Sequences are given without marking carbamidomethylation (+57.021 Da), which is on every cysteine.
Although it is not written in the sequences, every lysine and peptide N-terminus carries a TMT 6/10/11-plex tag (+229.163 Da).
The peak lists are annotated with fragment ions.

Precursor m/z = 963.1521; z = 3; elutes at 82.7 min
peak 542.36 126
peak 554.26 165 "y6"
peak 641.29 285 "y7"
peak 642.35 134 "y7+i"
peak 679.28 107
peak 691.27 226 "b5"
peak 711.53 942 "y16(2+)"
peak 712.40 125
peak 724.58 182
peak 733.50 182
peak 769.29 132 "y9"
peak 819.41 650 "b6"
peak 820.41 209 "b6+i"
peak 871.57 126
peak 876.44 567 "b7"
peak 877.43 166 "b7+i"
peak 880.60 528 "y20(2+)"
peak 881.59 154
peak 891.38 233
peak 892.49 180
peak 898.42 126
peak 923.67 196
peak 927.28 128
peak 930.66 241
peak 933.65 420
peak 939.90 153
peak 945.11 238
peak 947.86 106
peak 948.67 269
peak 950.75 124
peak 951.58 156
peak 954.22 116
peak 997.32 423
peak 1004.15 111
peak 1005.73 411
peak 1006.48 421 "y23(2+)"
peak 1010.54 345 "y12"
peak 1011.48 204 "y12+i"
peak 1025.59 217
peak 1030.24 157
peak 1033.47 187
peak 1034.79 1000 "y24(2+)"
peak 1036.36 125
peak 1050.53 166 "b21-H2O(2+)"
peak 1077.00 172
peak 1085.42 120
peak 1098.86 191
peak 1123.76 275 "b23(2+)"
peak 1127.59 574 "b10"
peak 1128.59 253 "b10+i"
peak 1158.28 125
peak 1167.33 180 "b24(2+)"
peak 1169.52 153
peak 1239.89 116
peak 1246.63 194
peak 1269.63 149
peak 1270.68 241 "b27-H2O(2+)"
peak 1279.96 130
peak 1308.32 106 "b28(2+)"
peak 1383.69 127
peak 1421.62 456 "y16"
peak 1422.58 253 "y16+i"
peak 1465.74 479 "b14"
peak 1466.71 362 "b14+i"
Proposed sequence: GFSGLQGPPGPPGSPGEQGPSGASGPAGPR at M+1, probability 90%
Modified residues: only the fixed ones; Chemical formula: C122[13C]4H193N36[15N]O41; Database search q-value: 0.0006; Protein match: Collagen alpha-1(I) chain (COL1A1, P02452); Position in protein: 1112-1141; Taxon: Homo sapiens; Order taken from the database: G1-L5, P8-G10, P11-S14, P15-Q18, G19-S21, G22-A23, G25-G28, P29-R30

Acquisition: Species of origin: Homo sapiens. The enzyme used for digestion was trypsin. Setup: Orbitrap Fusion, CID. Expect fragment mass errors of up to 0.5 m/z.